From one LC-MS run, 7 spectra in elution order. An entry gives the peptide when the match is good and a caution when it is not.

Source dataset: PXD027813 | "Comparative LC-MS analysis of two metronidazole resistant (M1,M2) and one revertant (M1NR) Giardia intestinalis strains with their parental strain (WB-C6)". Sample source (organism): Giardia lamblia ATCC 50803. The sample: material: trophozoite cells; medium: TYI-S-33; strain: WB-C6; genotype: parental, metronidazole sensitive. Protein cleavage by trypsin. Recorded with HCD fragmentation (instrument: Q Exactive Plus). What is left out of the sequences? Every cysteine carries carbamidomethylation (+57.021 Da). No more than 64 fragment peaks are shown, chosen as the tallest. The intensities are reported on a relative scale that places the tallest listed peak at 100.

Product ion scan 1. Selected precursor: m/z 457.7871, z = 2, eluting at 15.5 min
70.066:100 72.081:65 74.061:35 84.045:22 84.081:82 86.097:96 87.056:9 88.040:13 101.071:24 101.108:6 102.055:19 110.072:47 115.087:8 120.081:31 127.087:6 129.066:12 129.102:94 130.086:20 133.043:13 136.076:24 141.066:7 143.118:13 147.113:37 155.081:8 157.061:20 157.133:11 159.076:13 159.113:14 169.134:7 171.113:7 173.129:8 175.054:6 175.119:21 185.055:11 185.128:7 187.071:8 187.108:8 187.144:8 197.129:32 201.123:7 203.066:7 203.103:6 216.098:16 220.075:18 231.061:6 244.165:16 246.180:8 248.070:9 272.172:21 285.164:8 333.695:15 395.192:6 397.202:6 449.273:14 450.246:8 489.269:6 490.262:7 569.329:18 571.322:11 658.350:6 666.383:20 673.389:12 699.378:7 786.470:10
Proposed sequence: KLVEQGLK, weak; else KLVEQGIK, weak
Fragment ions, assuming the first:
y1: 147.11
y6: 673.39
y7: 786.47
y1-H2O: 129.10
y1-NH3: 130.09
a1: 101.11
parent-NH3++: 449.27
immonium V: 72.08
immonium E-H2O: 84.05
immonium K-NH3: 84.08
immonium L/I: 86.10
immonium Q: 101.07
immonium E: 102.06

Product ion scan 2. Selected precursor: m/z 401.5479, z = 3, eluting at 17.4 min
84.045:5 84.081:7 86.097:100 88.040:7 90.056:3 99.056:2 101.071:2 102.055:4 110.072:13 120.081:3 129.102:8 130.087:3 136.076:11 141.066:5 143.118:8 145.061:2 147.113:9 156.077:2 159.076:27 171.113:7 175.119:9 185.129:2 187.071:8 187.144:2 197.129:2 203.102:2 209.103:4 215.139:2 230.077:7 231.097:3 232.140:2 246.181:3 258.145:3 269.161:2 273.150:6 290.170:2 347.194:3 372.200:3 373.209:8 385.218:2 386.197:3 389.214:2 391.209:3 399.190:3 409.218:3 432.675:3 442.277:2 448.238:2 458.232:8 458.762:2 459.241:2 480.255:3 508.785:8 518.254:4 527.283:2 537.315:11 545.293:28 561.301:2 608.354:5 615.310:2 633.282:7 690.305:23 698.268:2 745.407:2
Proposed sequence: DATGIHAPGHVK, very strong
Fragment ions:
y1: 147.11
y2: 246.18
y5: 537.32
y5++: 269.16
y6: 608.35
y7: 745.41
y7++: 373.21
y10++: 508.79
b2: 187.07
y1-H2O: 129.10
y1-NH3: 130.09
a1: 88.04
a2: 159.08
int(GI-CO): 143.12
int(GI): 171.11
int(HA): 209.10
int(PGHV): 391.21
int(TGIH): 409.22
immonium K-NH3: 84.08
immonium L/I: 86.10
immonium H: 110.07

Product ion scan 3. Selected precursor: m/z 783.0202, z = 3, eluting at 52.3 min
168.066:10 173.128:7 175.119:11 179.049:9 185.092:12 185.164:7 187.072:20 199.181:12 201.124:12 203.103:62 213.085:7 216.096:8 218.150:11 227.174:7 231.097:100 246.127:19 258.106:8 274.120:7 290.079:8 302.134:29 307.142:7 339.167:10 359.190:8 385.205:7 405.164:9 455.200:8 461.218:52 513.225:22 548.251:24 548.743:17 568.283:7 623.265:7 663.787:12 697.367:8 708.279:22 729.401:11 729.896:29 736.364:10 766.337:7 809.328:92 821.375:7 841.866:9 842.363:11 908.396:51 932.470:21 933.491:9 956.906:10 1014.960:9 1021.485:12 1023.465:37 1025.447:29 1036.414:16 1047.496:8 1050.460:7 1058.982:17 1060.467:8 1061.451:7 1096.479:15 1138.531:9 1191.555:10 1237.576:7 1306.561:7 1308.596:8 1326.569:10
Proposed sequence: TEAPGYHLNNNDLVTCSPGCK, strong
Fragment ions:
y2: 307.14
y4: 461.22
y5: 548.25
y6: 708.28
y7: 809.33
y7++: 405.16
y8: 908.40
y9: 1021.49
y18++: 1023.47
y19++: 1058.98
b2: 231.10
b3: 302.13
b12: 1326.57
b12++: 663.79
y18-NH3++: 1014.96
y19-NH3++: 1050.46
b2-H2O: 213.09
a2: 203.10
int(VT-CO): 173.13
int(SP): 185.09
int(VT): 201.12
int(PGYH): 455.20

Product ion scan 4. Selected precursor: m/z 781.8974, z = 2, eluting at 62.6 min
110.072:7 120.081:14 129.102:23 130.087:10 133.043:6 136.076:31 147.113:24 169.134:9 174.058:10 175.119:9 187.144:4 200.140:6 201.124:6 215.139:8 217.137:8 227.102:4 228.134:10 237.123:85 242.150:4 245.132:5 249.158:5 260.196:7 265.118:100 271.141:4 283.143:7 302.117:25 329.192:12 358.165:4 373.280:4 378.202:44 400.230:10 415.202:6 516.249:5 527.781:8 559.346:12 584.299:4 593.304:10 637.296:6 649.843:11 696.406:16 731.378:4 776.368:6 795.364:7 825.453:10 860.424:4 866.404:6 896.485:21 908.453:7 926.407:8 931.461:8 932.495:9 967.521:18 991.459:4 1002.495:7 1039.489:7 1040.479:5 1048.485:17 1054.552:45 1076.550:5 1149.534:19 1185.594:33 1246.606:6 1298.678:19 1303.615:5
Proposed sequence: TYLMSAAEHGELLK, very strong
Fragment ions:
y1: 147.11
y2: 260.20
y3: 373.28
y5: 559.35
y6: 696.41
y7: 825.45
y8: 896.49
y9: 967.52
y10: 1054.55
y10++: 527.78
y11: 1185.59
y11++: 593.30
y12: 1298.68
y12++: 649.84
y13++: 731.38
b2: 265.12
b3: 378.20
y1-H2O: 129.10
y1-NH3: 130.09
y11-H2O++: 584.30
a2: 237.12
int(LM-CO): 217.14
int(LM): 245.13
immonium H: 110.07
immonium Y: 136.08

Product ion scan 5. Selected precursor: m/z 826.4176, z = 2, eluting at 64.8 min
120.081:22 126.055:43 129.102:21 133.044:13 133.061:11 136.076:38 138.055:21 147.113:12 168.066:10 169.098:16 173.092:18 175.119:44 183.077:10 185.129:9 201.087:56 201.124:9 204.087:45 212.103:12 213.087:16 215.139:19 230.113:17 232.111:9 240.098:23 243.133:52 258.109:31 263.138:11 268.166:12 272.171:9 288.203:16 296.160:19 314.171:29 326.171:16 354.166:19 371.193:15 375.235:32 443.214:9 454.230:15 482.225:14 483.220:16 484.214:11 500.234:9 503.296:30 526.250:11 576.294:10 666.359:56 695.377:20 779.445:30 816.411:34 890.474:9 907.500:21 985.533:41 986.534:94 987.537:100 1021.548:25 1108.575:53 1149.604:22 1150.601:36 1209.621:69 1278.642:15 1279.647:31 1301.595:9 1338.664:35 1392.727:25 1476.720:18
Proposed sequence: EALETSNQLYQSIR, very strong
Fragment ions:
y1: 175.12
y2: 288.20
y3: 375.24
y4: 503.30
y5: 666.36
y6: 779.45
y7: 907.50
y8: 1021.55
y9: 1108.58
y10: 1209.62
y11: 1338.66
b2: 201.09
b3: 314.17
b4: 443.21
y7-NH3: 890.47
b2-H2O: 183.08
b3-H2O: 296.16
b5-H2O: 526.25
a2: 173.09
immonium Y: 136.08

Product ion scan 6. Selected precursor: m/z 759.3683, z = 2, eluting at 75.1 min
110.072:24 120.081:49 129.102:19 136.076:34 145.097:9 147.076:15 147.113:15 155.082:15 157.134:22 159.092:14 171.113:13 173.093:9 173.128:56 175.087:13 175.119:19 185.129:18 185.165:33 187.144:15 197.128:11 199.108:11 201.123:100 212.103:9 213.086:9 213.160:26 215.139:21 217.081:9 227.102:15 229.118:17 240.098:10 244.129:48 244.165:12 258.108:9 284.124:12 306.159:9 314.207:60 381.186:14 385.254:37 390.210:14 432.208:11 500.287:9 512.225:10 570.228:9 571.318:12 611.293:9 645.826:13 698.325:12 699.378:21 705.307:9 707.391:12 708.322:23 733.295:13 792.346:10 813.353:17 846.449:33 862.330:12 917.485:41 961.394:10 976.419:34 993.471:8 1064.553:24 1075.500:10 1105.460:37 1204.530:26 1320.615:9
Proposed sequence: SIIVEYDSVMHPQ, very strong
Fragment ions:
y1: 147.08
y2: 244.13
y3: 381.19
y4: 512.23
y5: 611.29
y6: 698.33
y7: 813.35
y8: 976.42
y9: 1105.46
y10: 1204.53
b2: 201.12
b3: 314.21
y2-NH3: 227.10
a2: 173.13
immonium H: 110.07
immonium Y: 136.08

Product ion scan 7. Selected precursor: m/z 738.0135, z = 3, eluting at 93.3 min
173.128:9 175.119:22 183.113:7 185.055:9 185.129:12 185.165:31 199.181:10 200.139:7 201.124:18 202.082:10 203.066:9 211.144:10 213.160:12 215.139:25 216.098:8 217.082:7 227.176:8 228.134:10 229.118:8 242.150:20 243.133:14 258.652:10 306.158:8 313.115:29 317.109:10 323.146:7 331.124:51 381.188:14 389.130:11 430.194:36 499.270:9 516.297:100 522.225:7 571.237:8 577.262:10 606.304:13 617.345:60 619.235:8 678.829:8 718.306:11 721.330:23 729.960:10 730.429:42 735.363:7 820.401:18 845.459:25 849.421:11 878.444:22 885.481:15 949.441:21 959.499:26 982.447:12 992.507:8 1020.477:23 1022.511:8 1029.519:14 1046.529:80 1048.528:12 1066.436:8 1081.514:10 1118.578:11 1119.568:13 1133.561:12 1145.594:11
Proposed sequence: DSQVFSGEDTVSNDLTPLMR with an M+1 precursor, strong
Fragment ions:
y1: 175.12
y2: 306.16
y4: 516.30
y4++: 258.65
y5: 617.35
y6: 730.43
y7: 845.46
y8: 959.50
y9: 1046.53
y10: 1145.59
b2: 203.07
b3: 331.12
b4: 430.19
b5: 577.26
b10: 1066.44
y4-NH3: 499.27
b2-H2O: 185.06
b3-H2O: 313.12
int(TV-CO): 173.13
int(TV-H2O): 183.11
int(QV-CO): 200.14
int(TV): 201.12
int(SN): 202.08
int(PL): 211.14
int(LT): 215.14
int(SQ): 216.10
int(DT): 217.08
int(QV): 228.13
int(DL): 229.12
int(SND): 317.11
int(SGED): 389.13